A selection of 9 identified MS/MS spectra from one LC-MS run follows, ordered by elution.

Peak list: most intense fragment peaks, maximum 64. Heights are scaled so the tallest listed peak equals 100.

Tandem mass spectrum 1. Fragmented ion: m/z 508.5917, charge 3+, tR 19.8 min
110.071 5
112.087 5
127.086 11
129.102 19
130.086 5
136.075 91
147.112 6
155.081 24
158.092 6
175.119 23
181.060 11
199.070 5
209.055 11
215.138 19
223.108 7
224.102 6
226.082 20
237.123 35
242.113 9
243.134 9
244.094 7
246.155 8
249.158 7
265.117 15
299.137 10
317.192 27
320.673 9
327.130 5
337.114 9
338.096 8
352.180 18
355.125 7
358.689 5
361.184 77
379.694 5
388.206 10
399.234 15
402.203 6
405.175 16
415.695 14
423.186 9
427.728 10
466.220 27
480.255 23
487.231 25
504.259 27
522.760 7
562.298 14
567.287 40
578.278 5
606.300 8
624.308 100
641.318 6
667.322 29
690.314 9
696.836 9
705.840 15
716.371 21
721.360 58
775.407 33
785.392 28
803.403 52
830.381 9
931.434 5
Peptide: IERYPGSPGSYAAR
Confidence: secure, 99%
Competing matches: nothing close
Mods: none
Calculated monoisotopic mass: 1522.7528 Da
Species: Homo sapiens
Stretches of unproven order: P5-G6
Peak identities:
mz,ion
112.087,R-NH3 immonium
127.086,PG-CO internal
136.075,Y immonium
155.081,PG internal
158.092,y1-NH3
175.119,y1
215.138,a2
224.102,PGS-H2O internal
242.113,PGS internal
243.134,b2
246.155,y2
317.192,y3
352.180,y7-H2O²⁺
358.689,b6²⁺
361.184,y7²⁺
399.234,b3
402.203,b7²⁺
405.175,YPGS internal
480.255,y4
522.760,b10²⁺
562.298,b4
567.287,y5
606.300,y6-H2O
624.308,y6
641.318,y12²⁺
696.836,y13-H2O²⁺
705.840,y13²⁺
716.371,b6
721.360,y7
775.407,a7
785.392,b7-H2O
803.403,b7

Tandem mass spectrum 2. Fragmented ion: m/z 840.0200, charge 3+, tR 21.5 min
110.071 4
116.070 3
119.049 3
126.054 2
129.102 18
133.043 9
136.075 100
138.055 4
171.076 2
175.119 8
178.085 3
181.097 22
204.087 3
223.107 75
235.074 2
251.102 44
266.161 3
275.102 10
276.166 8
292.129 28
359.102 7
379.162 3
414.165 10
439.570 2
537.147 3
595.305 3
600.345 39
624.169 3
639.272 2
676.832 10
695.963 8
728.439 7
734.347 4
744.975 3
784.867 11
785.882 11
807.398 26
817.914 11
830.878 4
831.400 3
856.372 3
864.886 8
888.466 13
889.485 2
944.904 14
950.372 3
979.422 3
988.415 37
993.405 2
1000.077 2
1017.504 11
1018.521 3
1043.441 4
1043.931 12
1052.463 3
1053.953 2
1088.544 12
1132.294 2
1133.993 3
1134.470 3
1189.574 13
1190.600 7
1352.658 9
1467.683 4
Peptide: SYYQSC[Carbamidomethyl]C[Carbamidomethyl]TDYTAEC[Carbamidomethyl]KPQVTR with an M+1 precursor
Confidence: probable, 85%
Competing matches: nothing close
Mods: carbamidomethylation on C6, carbamidomethylation on C7 and carbamidomethylation on C14
Calculated monoisotopic mass: 2516.0406 Da
Species: Homo sapiens
Stretches of unproven order: S1-Y2, P16-V18
Peak identities:
mz,ion
133.043,C(cam) immonium
136.075,Y immonium
175.119,y1
223.107,a2
251.102,b2
276.166,y2
292.129,YQ internal
379.162,YQS internal
414.165,b3
595.305,y10²⁺
600.345,y5
676.832,y11²⁺
728.439,y6
734.347,y12²⁺
784.867,y13²⁺
856.372,y14-NH3²⁺
864.886,y14²⁺
888.466,y7
944.904,y15²⁺
988.415,y16²⁺
1017.504,y8
1043.441,y17-H2O²⁺
1043.931,y17-NH3²⁺
1088.544,y9
1352.658,y11
1467.683,y12

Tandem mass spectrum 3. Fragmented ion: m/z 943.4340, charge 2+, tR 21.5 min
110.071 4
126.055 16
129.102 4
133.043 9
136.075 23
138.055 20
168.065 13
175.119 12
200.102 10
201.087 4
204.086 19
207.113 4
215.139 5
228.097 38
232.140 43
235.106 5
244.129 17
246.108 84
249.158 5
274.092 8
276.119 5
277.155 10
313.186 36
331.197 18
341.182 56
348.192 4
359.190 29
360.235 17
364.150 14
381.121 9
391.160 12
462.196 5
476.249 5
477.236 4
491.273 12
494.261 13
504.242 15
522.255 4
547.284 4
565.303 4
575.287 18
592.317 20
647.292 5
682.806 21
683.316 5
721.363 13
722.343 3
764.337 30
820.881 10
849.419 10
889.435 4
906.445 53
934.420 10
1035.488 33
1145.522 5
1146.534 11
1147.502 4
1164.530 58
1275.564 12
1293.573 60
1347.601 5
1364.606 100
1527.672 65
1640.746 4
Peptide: SGTIYAEEEGQETMKGR
Confidence: secure, 99%
Competing matches: nothing close
Mods: none
Calculated monoisotopic mass: 1884.8524 Da
Species: Homo sapiens
Stretches of unproven order: S1-T3
Peak identities:
mz,ion
136.075,Y immonium
175.119,y1
201.087,AE internal
207.113,YA-CO internal
215.139,TI internal
228.097,b3-H2O
232.140,y2
235.106,YA internal
246.108,b3
249.158,IY-CO internal
277.155,IY internal
331.197,a4
341.182,b4-H2O
348.192,IYA internal
359.190,b4
360.235,y3
364.150,YAE internal
477.236,IYAE internal
491.273,y4
494.261,a5
504.242,b5-H2O
522.255,b5
575.287,b6-H2O
592.317,y5
647.292,y11²⁺
682.806,y12²⁺
721.363,y6
764.337,y13²⁺
820.881,y14²⁺
849.419,y7
906.445,y8
934.420,parent-H2O²⁺
1035.488,y9
1164.530,y10
1275.564,y11-H2O
1293.573,y11
1364.606,y12
1527.672,y13
1640.746,y14

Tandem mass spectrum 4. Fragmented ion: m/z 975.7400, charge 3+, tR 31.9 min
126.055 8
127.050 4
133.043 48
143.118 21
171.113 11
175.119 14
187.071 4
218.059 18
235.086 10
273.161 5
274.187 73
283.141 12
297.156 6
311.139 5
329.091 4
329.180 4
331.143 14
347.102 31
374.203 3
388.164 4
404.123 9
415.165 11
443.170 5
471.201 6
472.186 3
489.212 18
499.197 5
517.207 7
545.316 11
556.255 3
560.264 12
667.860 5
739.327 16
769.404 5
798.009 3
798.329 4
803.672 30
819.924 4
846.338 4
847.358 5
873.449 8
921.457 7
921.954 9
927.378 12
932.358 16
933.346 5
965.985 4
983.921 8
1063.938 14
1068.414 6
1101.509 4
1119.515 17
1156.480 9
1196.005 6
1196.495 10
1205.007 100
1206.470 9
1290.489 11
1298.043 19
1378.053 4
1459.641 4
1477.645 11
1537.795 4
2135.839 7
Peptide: GLC[Carbamidomethyl]GEPGQC[Carbamidomethyl]IC[Carbamidomethyl]TDGWDGELC[Carbamidomethyl]DRDVR
Confidence: secure, 99%
Competing matches: nothing close
Mods: carbamidomethylation on C3, carbamidomethylation on C9, carbamidomethylation on C11 and carbamidomethylation on C20
Calculated monoisotopic mass: 2924.1946 Da
Species: Homo sapiens
Stretches of unproven order: G1-L2, G7-Q8, T12-D13, G14-D16, G17-D21, R22-D23
Peak identities:
mz,ion
133.043,C(cam) immonium
143.118,a2
171.113,b2
175.119,y1
187.071,GE internal
218.059,C[Carbamidomethyl]G internal
273.161,y4²⁺
274.187,y2
283.141,PGQ internal
329.091,C[Carbamidomethyl]GE-H2O internal
331.143,b3
347.102,C[Carbamidomethyl]GE internal
388.164,b4
443.170,PGQC[Carbamidomethyl] internal
489.212,a5
499.197,b5-H2O
517.207,b5
545.316,y4
556.255,PGQC[Carbamidomethyl]I internal
560.264,y9²⁺
739.327,y12²⁺
847.358,y14²⁺
927.378,y15²⁺
983.921,y16²⁺
1063.938,y17²⁺
1101.509,y9-H2O
1119.515,y9
1156.480,y19²⁺
1196.005,y20-H2O²⁺
1196.495,y20-NH3²⁺
1205.007,y20²⁺
1298.043,y22²⁺
1378.053,y23²⁺
1459.641,y12-H2O
1477.645,y12

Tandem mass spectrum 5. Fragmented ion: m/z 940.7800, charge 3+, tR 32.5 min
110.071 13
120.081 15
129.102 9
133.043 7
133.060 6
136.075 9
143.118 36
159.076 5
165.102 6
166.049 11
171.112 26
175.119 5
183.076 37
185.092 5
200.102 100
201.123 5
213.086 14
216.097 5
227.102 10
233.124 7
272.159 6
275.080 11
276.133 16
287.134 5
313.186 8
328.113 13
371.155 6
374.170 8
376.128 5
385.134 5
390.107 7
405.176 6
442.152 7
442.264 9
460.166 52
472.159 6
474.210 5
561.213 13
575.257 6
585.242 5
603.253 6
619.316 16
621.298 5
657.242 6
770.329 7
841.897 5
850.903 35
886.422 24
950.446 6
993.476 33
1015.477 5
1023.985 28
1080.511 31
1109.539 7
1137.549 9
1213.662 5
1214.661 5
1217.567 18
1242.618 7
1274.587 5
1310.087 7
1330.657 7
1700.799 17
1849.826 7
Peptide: AVTGGC[Carbamidomethyl]GGIFQAPSGEIHSPNYPSPYR with an M+1 precursor
Confidence: probable, 90%
Competing matches: nothing close
Mods: carbamidomethylation on C6
Calculated monoisotopic mass: 2818.3133 Da
Species: Homo sapiens
Stretches of unproven order: A1-V2, G4-C6, G8-I9, P13-E16, P20-Y22, P23-Y26
Peak identities:
mz,ion
110.071,H immonium
120.081,F immonium
133.043,C(cam) immonium
136.075,Y immonium
143.118,a2
159.076,TG internal
171.112,b2
175.119,y1
185.092,PS internal
200.102,QA internal
201.123,VT internal
216.097,TGG internal
272.159,b3
275.080,GGC[Carbamidomethyl] internal
276.133,FQ internal
371.155,PSGE internal
376.128,TGGC[Carbamidomethyl] internal
575.257,a7
585.242,b7-H2O
603.253,b7
619.316,y5
621.298,PSGEIH internal
841.897,y15-H2O²⁺
850.903,y15²⁺
886.422,y16²⁺
950.446,y17²⁺
993.476,y8
1015.477,y18-NH3²⁺
1023.985,y18²⁺
1080.511,y9
1137.549,y21²⁺
1217.567,y10
1274.587,y24²⁺
1330.657,y11
1700.799,y15

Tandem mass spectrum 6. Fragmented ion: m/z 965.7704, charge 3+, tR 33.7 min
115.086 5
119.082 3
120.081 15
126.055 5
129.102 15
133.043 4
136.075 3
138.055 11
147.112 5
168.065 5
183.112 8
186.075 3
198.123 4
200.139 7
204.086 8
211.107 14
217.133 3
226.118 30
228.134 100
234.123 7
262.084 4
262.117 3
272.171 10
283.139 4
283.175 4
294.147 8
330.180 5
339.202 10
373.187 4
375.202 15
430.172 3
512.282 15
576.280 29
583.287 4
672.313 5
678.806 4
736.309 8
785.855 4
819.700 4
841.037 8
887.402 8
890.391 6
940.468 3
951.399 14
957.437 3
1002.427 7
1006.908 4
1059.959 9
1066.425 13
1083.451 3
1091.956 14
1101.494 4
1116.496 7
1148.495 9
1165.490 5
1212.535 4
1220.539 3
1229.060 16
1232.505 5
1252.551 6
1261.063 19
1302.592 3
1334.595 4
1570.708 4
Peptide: INFPQLGLC[Carbamidomethyl]RDQC[Carbamidomethyl]QVDSQC[Carbamidomethyl]PGQM[Oxidation]K
Confidence: secure, 99%
Competing matches: nothing close
Mods: carbamidomethylation on C9, carbamidomethylation on C13, carbamidomethylation on C19 and oxidation on M23
Calculated monoisotopic mass: 2894.2932 Da
Species: Homo sapiens
Stretches of unproven order: I1-N2, G7-L8, C9-Q14, S17-Q18, P20-Q22
Peak identities:
mz,ion
120.081,F immonium
129.102,y1-H2O
133.043,C(cam) immonium
147.112,y1
198.123,PQ-CO internal
200.139,a2
211.107,b2-NH3
226.118,PQ internal
228.134,b2
234.123,NF-CO internal
262.117,NF internal
283.139,PGQ internal
294.147,y2
339.202,PQL internal
373.187,FPQ internal
375.202,b3
430.172,PGQM[Oxidation] internal
512.282,y5-CH4SO
576.280,y5
583.287,b5-NH3
672.313,y6-CH4SO
736.309,y6
841.037,y21³⁺
887.402,y8-CH4SO
951.399,y8
1002.427,y9-CH4SO
1006.908,y16²⁺
1059.959,y18-CH4SO²⁺
1066.425,y9
1083.451,y18-NH3²⁺
1091.956,y18²⁺
1101.494,y10-CH4SO
1116.496,y19-CH4SO²⁺
1148.495,y19²⁺
1165.490,y10
1212.535,y20²⁺
1229.060,y21-CH4SO²⁺
1261.063,y21²⁺
1302.592,y22-CH4SO²⁺
1334.595,y22²⁺

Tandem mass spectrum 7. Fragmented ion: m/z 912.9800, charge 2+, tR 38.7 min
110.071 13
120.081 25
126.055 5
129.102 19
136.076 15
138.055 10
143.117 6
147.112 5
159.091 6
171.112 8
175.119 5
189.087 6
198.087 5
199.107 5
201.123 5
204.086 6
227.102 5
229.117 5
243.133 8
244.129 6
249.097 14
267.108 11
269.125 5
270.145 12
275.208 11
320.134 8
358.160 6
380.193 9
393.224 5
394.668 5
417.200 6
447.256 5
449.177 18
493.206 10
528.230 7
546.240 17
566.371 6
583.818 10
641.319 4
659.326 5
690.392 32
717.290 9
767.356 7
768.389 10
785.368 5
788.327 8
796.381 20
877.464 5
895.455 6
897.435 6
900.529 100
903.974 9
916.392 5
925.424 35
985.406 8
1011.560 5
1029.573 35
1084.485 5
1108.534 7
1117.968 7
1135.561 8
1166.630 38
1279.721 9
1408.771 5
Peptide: STVEELHEPIPSLFRA
Confidence: secure, 99%
Competing matches: nothing close
Mods: none
Calculated monoisotopic mass: 1823.9418 Da
Species: Homo sapiens
Stretches of unproven order: S1-T2, V3-E4, P9-I10, P11-L13, F14-A16
Peak identities:
mz,ion
110.071,H immonium
120.081,F immonium
189.087,b2
199.107,EP-CO internal
201.123,TV internal
227.102,EP internal
229.117,VE internal
243.133,EL internal
249.097,HE-H2O internal
267.108,HE internal
270.145,b3-H2O
358.160,VEE internal
380.193,ELH internal
393.224,y3
417.200,b4
528.230,b5-H2O
546.240,b5
583.818,y10²⁺
641.319,b6-H2O
659.326,b6
690.392,y6
768.389,a7
796.381,b7
897.435,a8
900.529,y8
903.974,parent-H2O²⁺
925.424,b8
1011.560,y9-H2O
1029.573,y9
1135.561,b10
1166.630,y10
1279.721,y11

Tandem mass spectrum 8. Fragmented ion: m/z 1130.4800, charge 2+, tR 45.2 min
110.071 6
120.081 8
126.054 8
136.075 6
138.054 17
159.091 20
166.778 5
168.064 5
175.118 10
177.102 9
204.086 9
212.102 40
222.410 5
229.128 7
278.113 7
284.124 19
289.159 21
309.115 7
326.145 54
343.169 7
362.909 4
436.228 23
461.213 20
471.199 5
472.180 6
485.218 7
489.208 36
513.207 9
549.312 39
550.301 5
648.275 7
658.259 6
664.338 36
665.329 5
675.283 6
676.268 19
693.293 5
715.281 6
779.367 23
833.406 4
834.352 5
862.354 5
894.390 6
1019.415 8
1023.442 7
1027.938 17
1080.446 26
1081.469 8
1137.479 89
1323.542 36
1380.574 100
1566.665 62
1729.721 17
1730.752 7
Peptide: [Carbamyl]-FPNEYWGWGGEDDDIFNR
Confidence: probable, 90%
Competing matches: nothing close
Mods: carbamylation on the N-terminus
Calculated monoisotopic mass: 2258.9294 Da
Species: Homo sapiens
Stretches of unproven order: F1-E4
Peak identities:
mz,ion
120.081,F immonium
136.075,Y immonium
159.091,W immonium
175.118,y1
212.102,PN internal
289.159,y2
436.228,y3
513.207,b4-H2O
549.312,y4
664.338,y5
676.268,b5-H2O
779.367,y6
862.354,b6-H2O
894.390,y7
1023.442,y8
1080.446,y9
1137.479,y10
1323.542,y11
1380.574,y12
1566.665,y13
1729.721,y14

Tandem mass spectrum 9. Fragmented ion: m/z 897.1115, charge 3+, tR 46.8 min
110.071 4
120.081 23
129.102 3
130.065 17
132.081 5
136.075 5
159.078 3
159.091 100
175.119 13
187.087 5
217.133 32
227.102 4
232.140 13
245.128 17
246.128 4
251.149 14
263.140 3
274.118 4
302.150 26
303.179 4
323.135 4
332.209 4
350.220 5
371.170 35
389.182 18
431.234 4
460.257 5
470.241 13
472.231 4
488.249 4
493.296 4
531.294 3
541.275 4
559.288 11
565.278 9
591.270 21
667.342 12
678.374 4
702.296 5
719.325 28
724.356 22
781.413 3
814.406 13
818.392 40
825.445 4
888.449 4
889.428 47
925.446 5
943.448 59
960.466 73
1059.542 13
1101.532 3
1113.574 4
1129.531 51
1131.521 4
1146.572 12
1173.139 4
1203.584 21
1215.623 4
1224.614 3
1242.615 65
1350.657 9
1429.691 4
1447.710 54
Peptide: HLVSTEFEWLPFGSVAAVQC[Carbamidomethyl]QAGR
Confidence: secure, 99%
Competing matches: nothing close
Mods: carbamidomethylation on C20
Calculated monoisotopic mass: 2688.3119 Da
Species: Homo sapiens
Stretches of unproven order: H1-L2, S4-E6
Peak identities:
mz,ion
110.071,H immonium
120.081,F immonium
159.091,W immonium
175.119,y1
217.133,PF-CO internal
232.140,y2
245.128,PF internal
251.149,b2
302.150,PFG internal
303.179,y3
332.209,b3-H2O
350.220,b3
389.182,PFGS internal
431.234,y4
472.231,b8²⁺
488.249,PFGSV internal
559.288,PFGSVA internal
565.278,b9²⁺
591.270,y5
667.342,b6
702.296,y6-NH3
719.325,y6
724.356,y14²⁺
814.406,b7
818.392,y7
889.428,y8
925.446,b8-H2O
943.448,b8
960.466,y9
1059.542,y10
1101.532,a9
1129.531,b9
1146.572,y11
1203.584,y12
1224.614,b10-H2O
1242.615,b10
1350.657,y13
1429.691,y14-H2O
1447.710,y14

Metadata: The sample is from Homo sapiens. Conditions of this sample: material: urine; clinical group: healthy; extract: protein fraction (ultrafiltration retentate, digested); fraction: fraction 6; method: LC-MS/MS, Q Exactive. Tandem mass spectra were obtained by HCD.